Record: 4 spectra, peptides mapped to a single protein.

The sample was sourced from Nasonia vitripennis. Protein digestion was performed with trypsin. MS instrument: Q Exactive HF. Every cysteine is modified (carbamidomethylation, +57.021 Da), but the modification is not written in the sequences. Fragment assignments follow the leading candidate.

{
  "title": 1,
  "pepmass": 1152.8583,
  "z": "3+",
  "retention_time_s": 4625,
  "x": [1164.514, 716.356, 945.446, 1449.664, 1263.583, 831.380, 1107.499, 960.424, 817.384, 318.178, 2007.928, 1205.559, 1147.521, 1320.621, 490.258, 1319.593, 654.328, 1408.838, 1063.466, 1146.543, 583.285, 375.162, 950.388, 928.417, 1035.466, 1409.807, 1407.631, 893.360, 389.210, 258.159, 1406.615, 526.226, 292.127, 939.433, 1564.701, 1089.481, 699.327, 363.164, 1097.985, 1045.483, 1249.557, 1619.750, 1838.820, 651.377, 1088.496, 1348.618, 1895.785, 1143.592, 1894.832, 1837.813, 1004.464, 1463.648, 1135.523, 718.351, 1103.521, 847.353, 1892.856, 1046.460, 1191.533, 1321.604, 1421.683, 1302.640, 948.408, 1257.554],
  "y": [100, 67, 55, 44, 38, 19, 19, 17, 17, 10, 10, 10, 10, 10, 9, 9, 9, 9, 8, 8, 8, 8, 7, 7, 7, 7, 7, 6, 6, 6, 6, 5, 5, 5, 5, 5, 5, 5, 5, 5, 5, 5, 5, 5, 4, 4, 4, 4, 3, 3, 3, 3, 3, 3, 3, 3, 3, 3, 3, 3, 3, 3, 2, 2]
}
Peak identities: 318.178 [y3 +GNK], 389.210 [y4 +A], 490.258 [y5 +T], 716.356 [y7 +PE], 831.380 [y8 +D], 960.424 [y9 +E], 1107.499 [y10 +F], 1164.514 [y11 +G], 1263.583 [y12 +V], 1449.664 [y13 +W], 1619.750 [y15 +GI], 1892.856 [y18 +GTD], 1320.621 [y25^2+], 583.285 [b5], 654.328 [b6 +A], 817.384 [b7 +Y], 945.446 [b8 +Q], 1205.559 [b10 +PY], 1319.593 [b11 +N], 1406.615 [b12 +S], 1463.648 [b13 +G], 1564.701 [b14 +T], 1837.813 [b17 +GTD], 1894.832 [b18 +G], 2007.928 [b19 +I], 1004.464 [b19^2+], 699.327 [y7-NH3], 1089.481 [y10-H2O], 928.417 [b8-NH3], 1088.496 [b20-H2O^2+], 292.127 [int(YQ)], 363.164 [int(AYQ)], 375.162 [int(PYN)], 526.226 [int(YAYQ)], 1838.820 [b17 iso1]
Possible peptides: {"KYGAYAYQPYNSGTGTDGIWVGFEDPETAGNK": "99%"}

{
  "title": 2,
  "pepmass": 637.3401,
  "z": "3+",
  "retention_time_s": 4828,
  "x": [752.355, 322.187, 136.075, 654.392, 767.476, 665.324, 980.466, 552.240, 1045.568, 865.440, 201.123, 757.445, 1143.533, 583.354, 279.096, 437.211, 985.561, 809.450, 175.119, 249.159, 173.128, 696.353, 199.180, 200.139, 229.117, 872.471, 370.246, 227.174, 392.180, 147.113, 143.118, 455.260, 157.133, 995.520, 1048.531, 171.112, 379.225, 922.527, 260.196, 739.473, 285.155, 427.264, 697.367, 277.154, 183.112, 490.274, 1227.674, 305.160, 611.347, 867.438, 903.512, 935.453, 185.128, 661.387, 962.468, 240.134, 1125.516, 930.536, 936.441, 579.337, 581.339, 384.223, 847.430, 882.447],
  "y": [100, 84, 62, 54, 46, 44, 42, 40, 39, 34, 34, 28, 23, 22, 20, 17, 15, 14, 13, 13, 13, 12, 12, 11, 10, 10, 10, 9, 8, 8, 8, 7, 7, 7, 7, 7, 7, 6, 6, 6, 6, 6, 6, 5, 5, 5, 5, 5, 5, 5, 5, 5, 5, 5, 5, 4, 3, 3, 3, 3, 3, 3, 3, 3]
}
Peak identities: 175.119 [y1 +R], 322.187 [y2 +F], 437.211 [y3 +D], 552.240 [y4 +D], 665.324 [y5 +L], 752.355 [y6 +S], 865.440 [y7 +L], 980.466 [y8 +D], 1143.533 [y9 +Y], 200.139 [b2 +AK], 370.246 [b4 +GL], 427.264 [b5 +G], 583.354 [b7 +GV], 654.392 [b8 +A], 767.476 [b9 +I], 930.536 [b10 +Y], 1045.568 [b11 +D], 305.160 [y2-NH3], 847.430 [y7-H2O], 1125.516 [y9-H2O], 183.112 [b2-NH3], 240.134 [b3-NH3], 1227.674 [b13-H2O], 143.118 [int(GL-CO)], 157.133 [int(AI-CO)], 171.112 [int(GL)], 173.128 [int(LS-CO)], 185.128 [int(AI)], 201.123 [int(LS)], 249.159 [int(IY-CO)], 277.154 [int(IY)], 279.096 [int(YD)], 285.155 [int(GLGG)], 392.180 [int(IYD)], 136.075 [immonium Y]
Possible peptides: {"AKGLGGVAIYDLSLDDFR": "99%"}
Probable co-eluting peptide: DIKPQNLLLDPETGILK (3+), giving 147.113 [y1], 229.117 [b2], 260.196 [y2], 757.445 [y7], 809.450 [b7], 872.471 [y8], 985.561 [y9]

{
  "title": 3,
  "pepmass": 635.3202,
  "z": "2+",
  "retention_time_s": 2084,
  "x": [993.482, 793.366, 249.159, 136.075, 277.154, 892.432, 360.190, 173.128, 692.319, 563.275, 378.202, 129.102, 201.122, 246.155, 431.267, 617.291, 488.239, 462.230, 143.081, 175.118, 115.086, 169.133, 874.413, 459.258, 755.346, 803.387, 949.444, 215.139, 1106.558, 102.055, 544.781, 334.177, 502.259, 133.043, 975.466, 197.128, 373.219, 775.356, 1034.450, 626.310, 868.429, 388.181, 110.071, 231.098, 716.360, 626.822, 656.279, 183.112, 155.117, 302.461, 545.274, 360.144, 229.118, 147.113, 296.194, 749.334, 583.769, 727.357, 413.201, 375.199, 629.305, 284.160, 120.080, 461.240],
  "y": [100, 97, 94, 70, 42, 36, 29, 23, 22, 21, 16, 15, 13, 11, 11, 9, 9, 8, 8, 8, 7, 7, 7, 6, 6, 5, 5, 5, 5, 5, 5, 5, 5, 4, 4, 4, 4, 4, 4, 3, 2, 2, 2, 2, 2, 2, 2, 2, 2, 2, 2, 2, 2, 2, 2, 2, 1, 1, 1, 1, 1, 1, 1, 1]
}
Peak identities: 175.118 [y1 +R], 246.155 [y2 +A], 375.199 [y3 +E], 462.230 [y4 +S], 563.275 [y5 +T], 692.319 [y6 +E], 793.366 [y7 +T], 892.432 [y8 +V], 993.482 [y9 +T], 1106.558 [y10 +L], 277.154 [b2 +YL], 378.202 [b3 +T], 775.356 [y7-H2O], 388.181 [y7-H2O^2+], 975.466 [y9-H2O], 488.239 [y9-H2O^2+], 544.781 [y10-H2O^2+], 360.190 [b3-H2O], 459.258 [b4-H2O], 249.159 [a2], 626.310 [precursor-H2O^2+], 173.128 [int(TV-CO)], 183.112 [int(TV-H2O)], 197.128 [int(LT-H2O)], 201.122 [int(TV)], 215.139 [int(LT)], 231.098 [int(TE)], 102.055 [immonium E], 136.075 [immonium Y]
Possible peptides: {"YLTVTETSEAR": "99%"}

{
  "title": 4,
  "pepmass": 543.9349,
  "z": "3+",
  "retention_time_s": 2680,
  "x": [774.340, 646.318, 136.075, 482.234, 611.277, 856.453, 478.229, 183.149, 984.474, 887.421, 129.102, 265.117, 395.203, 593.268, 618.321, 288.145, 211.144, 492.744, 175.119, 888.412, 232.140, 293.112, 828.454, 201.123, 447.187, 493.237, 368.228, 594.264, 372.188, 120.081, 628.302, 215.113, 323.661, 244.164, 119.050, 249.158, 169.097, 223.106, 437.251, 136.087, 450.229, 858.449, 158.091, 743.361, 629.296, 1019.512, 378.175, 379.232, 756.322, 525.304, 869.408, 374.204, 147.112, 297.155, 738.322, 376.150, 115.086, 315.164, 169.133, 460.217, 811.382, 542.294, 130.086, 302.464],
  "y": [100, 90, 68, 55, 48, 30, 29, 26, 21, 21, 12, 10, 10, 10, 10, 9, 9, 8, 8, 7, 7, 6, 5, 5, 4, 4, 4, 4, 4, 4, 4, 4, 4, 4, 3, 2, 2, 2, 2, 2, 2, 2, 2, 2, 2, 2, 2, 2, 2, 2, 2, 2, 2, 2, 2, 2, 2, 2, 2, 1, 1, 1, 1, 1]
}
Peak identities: 175.119 [y1 +R], 232.140 [y2 +G], 395.203 [y3 +Y], 482.234 [y4 +S], 611.277 [y5 +E], 774.340 [y6 +Y], 887.421 [y7 +I], 984.474 [y8 +P], 492.744 [y8^2+], 315.164 [b3 +KAD], 478.229 [b4 +Y], 288.145 [b5^2+ +P], 646.318 [b6 +A], 323.661 [b6^2+], 372.188 [b7^2+ +P], 856.453 [b8 +I], 1019.512 [b9 +Y], 158.091 [y1-NH3], 215.113 [y2-NH3], 378.175 [y3-NH3], 593.268 [y5-H2O], 756.322 [y6-H2O], 869.408 [y7-H2O], 297.155 [b3-H2O], 460.217 [b4-H2O], 628.302 [b6-H2O], 629.296 [b6-NH3], 618.321 [a6], 828.454 [a8], 169.097 [int(PA)], 183.149 [int(PI-CO)], 211.144 [int(PI)], 265.117 [int(YE-CO)], 293.112 [int(YE)], 374.204 [int(PIY)], 376.150 [int(DYP)], 379.232 [int(PAPI)], 447.187 [int(ADYP)], 542.294 [int(PAPIY)], 136.075 [immonium Y]
Possible peptides: {"KADYPAPIYESYGR": "99%"}

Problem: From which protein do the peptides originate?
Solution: GH18 domain-containing protein (100115837, A0A7M7G1W5).

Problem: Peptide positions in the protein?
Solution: YLTVTETSEAR (125-135), KADYPAPIYESYGR (260-273), KYGAYAYQPYNSGTGTDGIWVGFEDPETAGNK (365-396), AKGLGGVAIYDLSLDDFR (402-419).

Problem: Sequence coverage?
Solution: 17% coverage, from 75 of 437 residues.